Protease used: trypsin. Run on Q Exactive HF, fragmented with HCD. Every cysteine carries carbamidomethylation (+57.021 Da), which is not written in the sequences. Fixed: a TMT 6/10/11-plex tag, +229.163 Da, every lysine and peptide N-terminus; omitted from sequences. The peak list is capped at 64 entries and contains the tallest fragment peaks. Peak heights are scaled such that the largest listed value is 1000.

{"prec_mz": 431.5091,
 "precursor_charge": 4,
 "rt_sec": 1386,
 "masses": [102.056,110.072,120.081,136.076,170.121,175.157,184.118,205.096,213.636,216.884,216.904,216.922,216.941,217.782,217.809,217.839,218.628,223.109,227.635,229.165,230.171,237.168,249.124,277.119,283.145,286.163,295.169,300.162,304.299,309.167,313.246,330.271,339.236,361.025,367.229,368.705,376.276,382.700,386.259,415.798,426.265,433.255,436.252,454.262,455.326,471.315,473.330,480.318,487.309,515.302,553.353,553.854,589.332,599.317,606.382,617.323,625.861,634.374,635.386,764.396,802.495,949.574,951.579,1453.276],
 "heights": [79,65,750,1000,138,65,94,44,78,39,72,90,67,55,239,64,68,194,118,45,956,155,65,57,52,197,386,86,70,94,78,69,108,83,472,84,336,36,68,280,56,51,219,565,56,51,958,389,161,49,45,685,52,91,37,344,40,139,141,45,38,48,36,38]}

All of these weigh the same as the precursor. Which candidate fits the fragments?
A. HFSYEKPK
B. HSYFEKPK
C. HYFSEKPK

The answer is HSYFEKPK, option B. Matched fragment ions of the b and y series: 10 for A, 15 for B and 10 for C.

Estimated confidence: high, 99%
Assigned peaks:
  376.276 y1
  473.330 y2
  237.168 y2 2+
  415.798 y3 2+
  480.318 y4 2+
  553.854 y5 2+
  635.386 y6 2+
  367.229 b1
  184.118 b1 2+
  454.262 b2
  227.635 b2 2+
  617.323 b3
  309.167 b3 2+
  764.396 b4
  382.700 b4 2+
  471.315 y4-H2O 2+
  436.252 b2-H2O
  218.628 b2-H2O 2+
  599.317 b3-H2O
  300.162 b3-H2O 2+
  339.236 a1
  426.265 a2
  589.332 a3
  249.124 int FE-CO
  277.119 int FE
  487.309 int EK
  634.374 int FEK
  102.056 imm. E
  110.072 imm. H
  120.081 imm. F
  136.076 imm. Y
  230.171 tag ion